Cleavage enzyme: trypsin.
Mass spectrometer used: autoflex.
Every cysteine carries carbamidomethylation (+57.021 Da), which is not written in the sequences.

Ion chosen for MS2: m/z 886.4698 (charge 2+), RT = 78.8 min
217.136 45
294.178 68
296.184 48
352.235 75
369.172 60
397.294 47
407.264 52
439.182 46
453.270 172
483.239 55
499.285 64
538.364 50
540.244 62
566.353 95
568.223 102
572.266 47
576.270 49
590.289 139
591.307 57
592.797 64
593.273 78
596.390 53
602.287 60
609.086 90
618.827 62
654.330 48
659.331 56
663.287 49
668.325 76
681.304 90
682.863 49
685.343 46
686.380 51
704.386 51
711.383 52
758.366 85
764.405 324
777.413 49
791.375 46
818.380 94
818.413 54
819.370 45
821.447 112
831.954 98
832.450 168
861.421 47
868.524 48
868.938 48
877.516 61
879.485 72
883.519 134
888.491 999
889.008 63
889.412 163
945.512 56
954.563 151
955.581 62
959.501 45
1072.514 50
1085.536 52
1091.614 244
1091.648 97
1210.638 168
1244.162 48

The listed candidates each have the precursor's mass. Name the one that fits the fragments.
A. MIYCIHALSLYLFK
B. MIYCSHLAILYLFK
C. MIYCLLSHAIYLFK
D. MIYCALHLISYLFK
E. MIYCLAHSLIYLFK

Answer: A

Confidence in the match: 99%
Ion assignments: 764.41 y12 2+, 1091.61 y9, 889.41 b7, 954.56 y8, 883.52 y7, 568.22 b4, 818.38 b6, 681.30 b5, 294.18 y2, 592.80 b10-H2O 2+, 407.26 y3, 663.29 b5-H2O, 682.86 y11 2+, 217.14 a2